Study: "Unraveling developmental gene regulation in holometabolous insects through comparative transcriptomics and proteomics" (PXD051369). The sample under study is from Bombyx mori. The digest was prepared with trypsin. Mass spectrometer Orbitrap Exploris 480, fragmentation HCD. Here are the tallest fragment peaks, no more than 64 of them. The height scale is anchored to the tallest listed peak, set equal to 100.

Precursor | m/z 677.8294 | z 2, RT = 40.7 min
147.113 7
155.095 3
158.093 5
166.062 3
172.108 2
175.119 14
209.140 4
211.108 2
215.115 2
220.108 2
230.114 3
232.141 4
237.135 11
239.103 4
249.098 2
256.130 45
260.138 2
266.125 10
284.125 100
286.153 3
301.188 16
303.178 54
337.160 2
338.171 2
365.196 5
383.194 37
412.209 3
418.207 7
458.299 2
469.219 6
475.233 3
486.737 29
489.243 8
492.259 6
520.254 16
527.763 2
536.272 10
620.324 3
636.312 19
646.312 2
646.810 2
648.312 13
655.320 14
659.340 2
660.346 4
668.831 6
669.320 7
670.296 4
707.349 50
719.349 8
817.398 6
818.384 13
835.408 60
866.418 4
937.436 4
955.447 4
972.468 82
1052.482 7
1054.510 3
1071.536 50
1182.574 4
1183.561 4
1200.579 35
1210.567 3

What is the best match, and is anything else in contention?
(cam)-PEVHQAFADAGR
Estimated confidence: high
Close rivals: nothing close

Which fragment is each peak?
158.093 y1-NH3 | 175.119 y1 | 209.140 int. VH-CO | 215.115 y2-NH3 | 232.141 y2 | 237.135 int. VH | 256.130 a2 | 266.125 int. HQ | 284.125 b2 | 286.153 y3-NH3 | 303.178 y3 | 337.160 int. HQA | 365.196 int. VHQ | 383.194 b3 | 418.207 y4 | 486.737 y9^2+ | 489.243 y5 | 492.259 a4 | 520.254 b4 | 527.763 y10-NH3^2+ | 536.272 y10^2+ | 636.312 y6 | 648.312 b5 | 668.831 p-H2O^2+ | 669.320 p-NH3^2+ | 707.349 y7 | 719.349 b6 | 817.398 y8-H2O | 818.384 y8-NH3 | 835.408 y8 | 866.418 b7 | 955.447 y9-NH3 | 972.468 y9 | 1052.482 b9 | 1054.510 y10-NH3 | 1071.536 y10 | 1182.574 y11-H2O | 1183.561 y11-NH3 | 1200.579 y11